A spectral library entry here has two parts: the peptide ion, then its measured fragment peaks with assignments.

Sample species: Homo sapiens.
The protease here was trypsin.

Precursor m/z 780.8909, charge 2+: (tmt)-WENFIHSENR
- 230.170 100.0 "intact tag"
- 110.072 88.1 "immonium H"
- 920.494 35.4
- 289.161 34.0 "y2"
- 175.119 33.1 "y1"
- 806.404 29.3 "b4"
- 1403.657 22.1
- 545.295 12.9 "b2"
- 416.248 12.6 "b1"
- 188.160 11.5
- 272.136 11.5 "y2-17"
- 659.338 11.3 "b3"
- 388.256 10.9 "a1"
- 1017.497 10.1
- 919.488 9.4 "b5"
- 642.302 8.7 "y5"
- 1146.529 8.2
- 505.235 7.6 "y4"
- 1387.623 7.3
- 225.097 7.2 "internal-HS"
- 978.207 7.1
- 1389.652 6.9
- 113.070 6.7
- 531.907 5.9
- 365.639 5.8
- 457.177 5.5
- 111.245 5.4
Assignment confidence: 99%

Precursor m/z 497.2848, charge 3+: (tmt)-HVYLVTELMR
- 136.076 100.0 "immonium Y"
- 466.298 95.5 "b2"
- 367.229 94.6 "b1"
- 649.334 57.5 "y5"
- 629.360 56.2 "b3"
- 175.119 34.4 "y1"
- 230.169 26.8 "intact tag"
- 748.403 25.5 "y6"
- 419.245 21.2 "y3"
- 699.427 18.6
- 548.286 16.3 "y4"
- 861.488 15.9 "y7"
- 110.072 15.6 "immonium H"
- 231.097 15.2 "internal-TE"
- 289.133 12.8 "y2-17"
- 742.445 10.8 "b4"
- 339.234 9.8 "a1"
- 312.154 5.6 "internal-VTE-18"
- 438.302 5.3 "a2"
- 158.092 5.3 "y1-17"
- 104.053 5.1 "immonium M"
- 376.274 5.1
- 301.187 5.1
- 522.314 5.1
- 344.183 4.9 "internal-TEL"
- 306.159 4.6 "y2"
- 523.344 4.6
- 185.164 4.5
- 402.217 4.4 "y3-17"
- 605.312 4.3
- 330.168 4.0 "internal-VTE"
- 136.065 3.9
- 203.103 3.6 "internal-TE-28"
- 714.442 3.1
- 235.118 3.0
- 592.502 3.0
- 176.158 3.0
- 965.061 3.0
- 224.978 2.8
- 302.032 2.8
Assignment confidence: 99%

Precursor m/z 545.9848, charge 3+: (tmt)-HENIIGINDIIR
- 610.315 100.0 "b3"
- 800.463 83.1 "y7"
- 305.661 45.7 "b3^2"
- 367.229 37.8 "b1"
- 496.272 36.9 "b2"
- 401.287 32.8 "y3"
- 175.119 29.1 "y1"
- 723.400 27.2 "b4"
- 913.546 24.0 "y8"
- 630.356 23.0 "y5"
- 695.404 18.8 "a4"
- 230.170 16.2 "intact tag"
- 400.182 14.6 "internal-GIND"
- 343.161 14.4 "internal-IND"
- 143.118 14.4 "internal-IG-28"
- 230.077 13.1 "internal-ND"
- 582.321 12.0 "a3"
- 348.206 10.5
- 339.693 10.4
- 271.176 10.2 "y2-17"
- 248.639 10.1 "b2^2"
- 291.663 10.1
- 102.055 10.0 "immonium E"
- 339.235 8.8 "a1"
- 743.442 8.6 "y6"
- 516.318 8.2 "y4"
- 288.203 8.1 "y2"
- 171.113 7.8 "internal-IG"
- 283.152 6.8
- 613.330 6.0 "y5-17"
- 485.270 5.7
- 384.260 5.2 "y3-17"
- 783.434 5.1 "y7-17"
- 158.093 5.1 "y1-17"
- 285.156 4.9 "internal-GIN"
- 513.271 4.9
- 362.204 4.2 "b4^2"
- 170.121 3.8
- 893.502 3.8 "b6"
- 199.181 3.7
Assignment confidence: 99%